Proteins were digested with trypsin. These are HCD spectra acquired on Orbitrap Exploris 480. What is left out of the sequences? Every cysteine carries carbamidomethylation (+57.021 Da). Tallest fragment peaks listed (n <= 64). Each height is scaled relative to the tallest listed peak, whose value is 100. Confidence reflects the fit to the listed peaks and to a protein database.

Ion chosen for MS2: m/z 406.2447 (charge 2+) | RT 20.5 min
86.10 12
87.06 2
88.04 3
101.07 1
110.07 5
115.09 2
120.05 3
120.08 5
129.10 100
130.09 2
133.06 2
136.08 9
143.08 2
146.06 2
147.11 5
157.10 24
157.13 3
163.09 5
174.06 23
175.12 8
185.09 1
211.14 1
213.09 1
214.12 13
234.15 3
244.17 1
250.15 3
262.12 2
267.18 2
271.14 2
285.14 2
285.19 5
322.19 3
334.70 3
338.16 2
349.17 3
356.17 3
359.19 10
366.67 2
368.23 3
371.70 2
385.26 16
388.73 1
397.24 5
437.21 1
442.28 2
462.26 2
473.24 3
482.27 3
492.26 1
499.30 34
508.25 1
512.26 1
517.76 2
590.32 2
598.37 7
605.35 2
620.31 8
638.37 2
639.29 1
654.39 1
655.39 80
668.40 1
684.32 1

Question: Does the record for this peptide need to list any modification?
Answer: No reportable modification.

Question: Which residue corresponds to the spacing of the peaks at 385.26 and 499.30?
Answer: The two peaks differ by 114.04; this matches asparagine (N), residue mass 114.04.

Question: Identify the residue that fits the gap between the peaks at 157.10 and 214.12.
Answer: Here the gap is 57.02, a match for glycine (G) with its residue mass of 57.02.

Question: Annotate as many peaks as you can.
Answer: 86.10 [imm(L/I)] | 87.06 [imm(N)] | 129.10 [a2] | 157.10 [b2] | 175.12 [y1] | 211.14 [int(PL)] | 214.12 [b3] | 250.15 [y4^2+] | 271.14 [int(GVN)] | 368.23 [y3-NH3] | 385.26 [y3] | 397.24 [p-H2O^2+] | 482.27 [y4-NH3] | 499.30 [y4] | 598.37 [y5] | 638.37 [y6-NH3] | 655.39 [y6]

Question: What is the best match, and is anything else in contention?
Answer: GVGVNPLR 98%

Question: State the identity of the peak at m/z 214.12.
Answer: The ion at m/z 214.12 is b3, corresponding to the first 3 residues (GVG), charge 1+.